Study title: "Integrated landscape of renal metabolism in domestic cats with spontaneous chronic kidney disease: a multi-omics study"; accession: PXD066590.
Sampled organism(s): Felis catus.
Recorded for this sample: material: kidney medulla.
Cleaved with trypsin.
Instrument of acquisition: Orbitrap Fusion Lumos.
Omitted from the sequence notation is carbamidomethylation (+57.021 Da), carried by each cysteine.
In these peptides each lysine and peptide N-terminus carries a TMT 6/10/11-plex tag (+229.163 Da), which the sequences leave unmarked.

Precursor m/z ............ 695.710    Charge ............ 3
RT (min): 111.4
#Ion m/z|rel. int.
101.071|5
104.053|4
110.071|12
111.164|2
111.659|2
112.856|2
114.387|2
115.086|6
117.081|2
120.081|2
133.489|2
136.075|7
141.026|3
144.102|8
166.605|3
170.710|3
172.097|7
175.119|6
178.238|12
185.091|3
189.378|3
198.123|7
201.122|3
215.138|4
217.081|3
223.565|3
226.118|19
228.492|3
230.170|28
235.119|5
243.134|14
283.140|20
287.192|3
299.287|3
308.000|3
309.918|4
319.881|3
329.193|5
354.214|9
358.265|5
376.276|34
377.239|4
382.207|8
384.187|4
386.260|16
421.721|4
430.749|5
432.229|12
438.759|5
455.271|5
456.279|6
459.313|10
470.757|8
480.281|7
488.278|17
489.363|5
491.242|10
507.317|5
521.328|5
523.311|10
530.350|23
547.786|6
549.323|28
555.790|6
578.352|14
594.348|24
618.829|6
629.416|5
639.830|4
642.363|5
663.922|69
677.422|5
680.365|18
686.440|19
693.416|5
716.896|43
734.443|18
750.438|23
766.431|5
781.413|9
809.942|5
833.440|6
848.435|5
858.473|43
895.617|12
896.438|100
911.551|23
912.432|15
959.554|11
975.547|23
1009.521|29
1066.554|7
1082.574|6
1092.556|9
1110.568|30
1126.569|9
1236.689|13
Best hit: GVYMTDITPQGVAM(+15.99)K (prob. 0.99)
Elemental formula: C86[13C]8H155N19[15N]2O27S2 | Theoretical neutral mass: 2084.1052 Da | Bond coverage: 13 of 14 | Protein match: PDZ domain-containing protein (PDZK1, A0ABI7ZKX1) | Protein positions: 232-246 | Species: Felis catus | Residues whose order the peaks leave open: P9-Q10
Peak annotations:
376.276  y1
523.311  y2
594.348  y3
693.416  y4
750.438  y5
975.547  y7
488.278  y7++
287.192  b1
386.260  b2
549.323  b3
680.365  b4
781.413  b5
896.438  b6
1009.521  b7
1110.568  b8
459.313  y2-CH4SO
530.350  y3-CH4SO
629.416  y4-CH4SO
686.440  y5-CH4SO
911.551  y7-CH4SO
456.279  y7-CH4SO++
1092.556  b8-H2O
358.265  a2
521.328  a3
1082.574  a8
283.140  internal-PQG
382.207  internal-PQGV
384.187  internal-TPQG
101.071  imm Q
104.053  imm M
136.075  imm Y
230.170  whole tag